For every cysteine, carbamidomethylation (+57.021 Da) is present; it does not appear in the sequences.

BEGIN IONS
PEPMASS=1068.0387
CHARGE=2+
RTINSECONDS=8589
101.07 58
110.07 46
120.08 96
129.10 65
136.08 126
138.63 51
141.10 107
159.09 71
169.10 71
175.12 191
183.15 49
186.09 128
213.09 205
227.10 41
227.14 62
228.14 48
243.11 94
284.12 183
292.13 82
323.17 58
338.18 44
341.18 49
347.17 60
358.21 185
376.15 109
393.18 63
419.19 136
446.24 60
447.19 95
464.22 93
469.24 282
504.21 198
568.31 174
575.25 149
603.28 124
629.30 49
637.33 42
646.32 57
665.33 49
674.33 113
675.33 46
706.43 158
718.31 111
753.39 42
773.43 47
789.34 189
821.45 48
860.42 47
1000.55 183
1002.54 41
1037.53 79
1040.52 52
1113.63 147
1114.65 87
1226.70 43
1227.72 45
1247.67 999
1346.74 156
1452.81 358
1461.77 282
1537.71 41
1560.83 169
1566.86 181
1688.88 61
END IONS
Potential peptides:
#1 APDYQVDVPISEDLAALYR (confidence 0.99)
PTMs: none; Molecular formula: C96H147N23O32; Theoretical neutral mass: 2134.0582 Da; Share of listed intensity explained: 55%; Bonds covered: 12 of 18; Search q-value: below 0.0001; Protein match: Peroxisomal hydratase-dehydrogenase-epimerase (FOX2, A0A1D8PJ13); Protein positions: 786-804
Peak identities: 1247.67 -> y11; 1461.77 -> y13; 213.09 -> internal PD; 504.21 -> internal PDYQ; 175.12 -> y1; 789.34 -> b7; 284.12 -> b3; 1560.83 -> y14; 706.43 -> y6; 1346.74 -> y12; 575.25 -> b5; 419.19 -> a4; 136.08 -> Y immonium; 603.28 -> internal PDYQV; 718.31 -> internal PDYQVD; 376.15 -> internal PDY; 141.10 -> a2; 447.19 -> b4; 292.13 -> internal YQ; 1037.53 -> y9; 169.10 -> b2; 1688.88 -> y15; 101.07 -> Q immonium; 821.45 -> y7; 228.14 -> internal QV; 338.18 -> y2

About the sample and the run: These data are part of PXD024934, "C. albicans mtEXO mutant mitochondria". Organism of origin: Candida albicans. The sample: material: isolated mitochondria; extract: FASP trypsin digest. The proteins were cleaved with trypsin. Instrument used: LTQ Orbitrap Elite. Fragmentation used: HCD.